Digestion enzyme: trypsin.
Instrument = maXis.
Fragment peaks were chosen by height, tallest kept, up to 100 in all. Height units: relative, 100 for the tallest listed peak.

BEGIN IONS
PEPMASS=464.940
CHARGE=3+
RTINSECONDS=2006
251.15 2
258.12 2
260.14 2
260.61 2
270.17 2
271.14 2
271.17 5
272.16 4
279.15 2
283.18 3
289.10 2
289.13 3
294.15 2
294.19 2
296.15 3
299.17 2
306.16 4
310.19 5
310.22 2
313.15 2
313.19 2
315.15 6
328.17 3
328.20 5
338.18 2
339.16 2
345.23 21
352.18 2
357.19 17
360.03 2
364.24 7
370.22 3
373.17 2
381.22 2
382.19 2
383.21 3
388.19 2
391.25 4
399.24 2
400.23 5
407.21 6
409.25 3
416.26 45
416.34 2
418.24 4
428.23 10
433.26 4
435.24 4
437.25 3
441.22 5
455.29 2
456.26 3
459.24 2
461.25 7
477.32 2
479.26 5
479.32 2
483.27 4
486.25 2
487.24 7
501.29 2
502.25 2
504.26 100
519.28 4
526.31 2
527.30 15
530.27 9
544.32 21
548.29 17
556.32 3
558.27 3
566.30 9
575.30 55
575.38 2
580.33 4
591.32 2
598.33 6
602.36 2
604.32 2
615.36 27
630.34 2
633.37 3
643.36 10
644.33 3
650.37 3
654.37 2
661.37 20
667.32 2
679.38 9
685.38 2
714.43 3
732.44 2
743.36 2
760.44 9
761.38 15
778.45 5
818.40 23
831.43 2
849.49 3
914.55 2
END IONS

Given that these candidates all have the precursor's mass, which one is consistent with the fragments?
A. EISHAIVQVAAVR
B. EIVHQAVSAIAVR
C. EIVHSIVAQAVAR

Answer: C
The matched b and y ions number 2 for A, 4 for B and 12 for C.

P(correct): 99%
Labelled peaks: AQA internal 271.14, VAQ internal 299.17, y3-NH3 328.20, HSI internal 338.18, y3 345.23, y4-NH3 399.24, y4 416.26, IVHS internal 437.25, b4-H2O 461.25, b4 479.26, y10++ 526.31, y5-NH3 527.30, y5 544.32, b5-H2O 548.29, b5 566.30, y6-NH3 598.33, y6 615.36, b6-H2O 661.37, b6 679.38, y7 714.43, b7-H2O 760.44, b7 778.45, b8 849.49, y9 914.55